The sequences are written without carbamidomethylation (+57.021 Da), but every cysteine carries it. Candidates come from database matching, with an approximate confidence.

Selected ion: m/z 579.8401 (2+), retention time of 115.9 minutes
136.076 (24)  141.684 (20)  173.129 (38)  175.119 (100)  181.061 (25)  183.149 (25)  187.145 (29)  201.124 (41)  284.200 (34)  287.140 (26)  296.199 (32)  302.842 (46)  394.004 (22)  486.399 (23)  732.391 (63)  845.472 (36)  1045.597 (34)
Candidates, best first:
1. ISLLTLEVDR: confident, 99%
Elemental formula: C51H91N13O17 | Monoisotopic mass: 1157.6656 Da | Precursor mass error: +0.1 ppm | Matched intensity: 56% | Backbone bonds with an ion: 5 of 9 | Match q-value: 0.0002 | Protein match: Membrane protein (PMI2647, B4EY15) | Position in protein: 70-79 | Protein's organism: Proteus mirabilis | Precursor neutral mass: 1157.666 Da | Order taken from the database: T5-D9
Fragment annotation:
173.13  a2
175.12  y1
201.12  b2
296.20  b3-H2O
732.39  y6
845.47  y7
1045.60  y9

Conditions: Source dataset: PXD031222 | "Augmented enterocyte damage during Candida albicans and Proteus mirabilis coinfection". Species listed for the study: Candida albicans and Proteus mirabilis HI4320. Digestion enzyme: trypsin. The data come from Q Exactive HF.